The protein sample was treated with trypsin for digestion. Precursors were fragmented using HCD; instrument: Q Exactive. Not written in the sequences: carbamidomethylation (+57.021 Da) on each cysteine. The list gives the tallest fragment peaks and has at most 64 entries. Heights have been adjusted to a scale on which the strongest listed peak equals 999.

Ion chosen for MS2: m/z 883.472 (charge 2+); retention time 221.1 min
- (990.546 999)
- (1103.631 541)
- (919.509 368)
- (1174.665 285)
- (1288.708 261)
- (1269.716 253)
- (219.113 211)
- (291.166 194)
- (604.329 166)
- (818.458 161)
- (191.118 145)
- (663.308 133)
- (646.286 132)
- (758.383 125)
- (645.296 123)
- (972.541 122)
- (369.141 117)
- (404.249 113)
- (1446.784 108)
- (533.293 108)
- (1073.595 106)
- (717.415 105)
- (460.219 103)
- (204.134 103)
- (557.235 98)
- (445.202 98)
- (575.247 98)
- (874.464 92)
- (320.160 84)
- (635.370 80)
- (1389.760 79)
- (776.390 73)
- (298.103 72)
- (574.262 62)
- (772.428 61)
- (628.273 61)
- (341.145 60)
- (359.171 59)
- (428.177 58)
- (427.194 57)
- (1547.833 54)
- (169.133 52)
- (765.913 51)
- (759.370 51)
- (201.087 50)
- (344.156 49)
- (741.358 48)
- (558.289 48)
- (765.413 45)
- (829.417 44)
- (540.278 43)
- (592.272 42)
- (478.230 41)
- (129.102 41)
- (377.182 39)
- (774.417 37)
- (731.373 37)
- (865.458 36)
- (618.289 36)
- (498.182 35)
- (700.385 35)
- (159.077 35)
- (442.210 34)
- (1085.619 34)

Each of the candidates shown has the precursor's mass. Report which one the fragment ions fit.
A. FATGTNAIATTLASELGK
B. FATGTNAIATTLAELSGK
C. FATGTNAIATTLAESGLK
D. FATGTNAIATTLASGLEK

It's B: FATGTNAIATTLAELSGK.

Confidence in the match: near certain, 99%
Peak assignments:
| m/z | ion |
|---|---|
| 129.102 | y1-H2O |
| 159.077 | internal-TG |
| 191.118 | a2 |
| 201.087 | internal-AE |
| 204.134 | y2 |
| 219.113 | b2 |
| 291.166 | y3 |
| 320.160 | b3 |
| 344.156 | internal-GTNA |
| 359.171 | b4-H2O |
| 377.182 | b4 |
| 404.249 | y4 |
| 460.219 | b5-H2O |
| 478.230 | b5 |
| 533.293 | y5 |
| 574.262 | b6-H2O |
| 575.247 | b6-NH3 |
| 592.272 | b6 |
| 604.329 | y6 |
| 645.296 | b7-H2O |
| 646.286 | b7-NH3 |
| 663.308 | b7 |
| 700.385 | y7-NH3 |
| 717.415 | y7 |
| 758.383 | b8-H2O |
| 759.370 | b8-NH3 |
| 765.413 | y16-H2O++ |
| 765.913 | y16-H2O++ M+1 |
| 774.417 | y16++ |
| 776.390 | b8 |
| 818.458 | y8 |
| 829.417 | b9-H2O |
| 874.464 | precursor-H2O++ |
| 919.509 | y9 |
| 972.541 | y10-H2O |
| 990.546 | y10 |
| 1085.619 | y11-H2O |
| 1103.631 | y11 |
| 1174.665 | y12 |
| 1288.708 | y13 |
| 1389.760 | y14 |
| 1446.784 | y15 |
| 1547.833 | y16 |